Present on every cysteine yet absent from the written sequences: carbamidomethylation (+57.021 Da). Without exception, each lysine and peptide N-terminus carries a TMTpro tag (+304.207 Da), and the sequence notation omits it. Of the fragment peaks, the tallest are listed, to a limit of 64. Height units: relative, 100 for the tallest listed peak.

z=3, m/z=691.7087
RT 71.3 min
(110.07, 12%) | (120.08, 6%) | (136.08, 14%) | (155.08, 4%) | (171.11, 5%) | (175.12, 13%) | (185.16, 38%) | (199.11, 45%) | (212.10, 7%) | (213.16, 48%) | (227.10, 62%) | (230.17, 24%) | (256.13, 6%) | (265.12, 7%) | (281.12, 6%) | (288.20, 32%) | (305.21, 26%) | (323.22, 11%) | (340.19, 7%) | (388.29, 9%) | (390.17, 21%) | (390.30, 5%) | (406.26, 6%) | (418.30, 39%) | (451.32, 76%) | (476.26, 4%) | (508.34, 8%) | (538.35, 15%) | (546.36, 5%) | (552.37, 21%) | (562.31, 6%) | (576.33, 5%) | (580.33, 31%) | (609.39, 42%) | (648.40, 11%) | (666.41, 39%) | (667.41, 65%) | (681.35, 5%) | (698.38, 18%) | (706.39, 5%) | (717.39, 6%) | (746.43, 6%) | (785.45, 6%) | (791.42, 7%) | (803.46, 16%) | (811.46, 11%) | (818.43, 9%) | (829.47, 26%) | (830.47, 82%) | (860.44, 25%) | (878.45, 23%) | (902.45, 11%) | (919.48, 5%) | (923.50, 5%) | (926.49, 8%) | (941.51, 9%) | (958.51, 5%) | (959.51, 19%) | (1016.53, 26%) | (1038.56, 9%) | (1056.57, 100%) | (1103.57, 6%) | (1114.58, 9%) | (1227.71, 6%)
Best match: TSSPNSVAVDICSK
Confidence: very strong
Calculated monoisotopic mass: 2072.1069 Da; Intensity explained: 22%; Organism: Mus musculus
Peak labels: 305.21 (tag ion) | 406.26 (b1) | 451.32 (y1) | 538.35 (y2) | 562.31 (b3-H2O) | 580.33 (b3) | 681.35 (y3-NH3) | 698.38 (y3) | 791.42 (b5) | 811.46 (y4) | 860.44 (b6-H2O) | 878.45 (b6) | 926.49 (y5) | 959.51 (b7-H2O)

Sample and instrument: The biological material was derived from Mus musculus. Sample conditions: material: chondrocytes; extract: total protein (unenriched); fraction: 04. Peptides were generated by digestion with trypsin. Acquired on Orbitrap Fusion Lumos.